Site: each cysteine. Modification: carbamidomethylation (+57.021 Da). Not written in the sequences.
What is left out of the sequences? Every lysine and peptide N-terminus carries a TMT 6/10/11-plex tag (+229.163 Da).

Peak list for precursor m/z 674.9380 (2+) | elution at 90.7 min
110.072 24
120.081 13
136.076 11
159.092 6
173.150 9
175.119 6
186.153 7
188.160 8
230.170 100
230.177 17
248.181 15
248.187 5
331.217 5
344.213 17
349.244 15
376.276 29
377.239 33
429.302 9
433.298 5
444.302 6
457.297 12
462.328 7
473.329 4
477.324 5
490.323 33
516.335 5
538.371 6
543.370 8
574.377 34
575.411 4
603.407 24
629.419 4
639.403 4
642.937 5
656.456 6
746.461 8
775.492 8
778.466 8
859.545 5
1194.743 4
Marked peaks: y1 = 376.276, y2 = 477.324, y3 = 574.377, y5 = 746.461, y6 = 859.545, b1 = 377.239, b2 = 490.323, b3 = 603.407, b5 = 775.492, a1 = 349.244, a2 = 462.328, a3 = 575.411, immonium F = 120.081, whole tag = 230.170
Proposed peptides:
1) FLLATPTK (confident, 98%)
Modified residues: only the fixed ones
Formula: C59[13C]8H111N11[15N]2O15
Calculated monoisotopic mass: 1347.8532 Da
Precursor error: +6.1 ppm
Share of listed intensity explained: 60%
Bond coverage: 6 of 7
Protein: BTB/POZ domain-containing protein KCTD9 (KCTD9, Q7L273)
Location: 208-215
Species: Homo sapiens
Precursor neutral mass: 1347.861 Da
Order taken from the database: A4-T5

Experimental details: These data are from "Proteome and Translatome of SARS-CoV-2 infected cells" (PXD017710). Organism(s): Homo sapiens. Sample conditions: run type: fraction series; material: cells; fraction: 8. Proteins were subjected to digestion with trypsin. The spectra come from Q Exactive HF, and fragmentation was by HCD.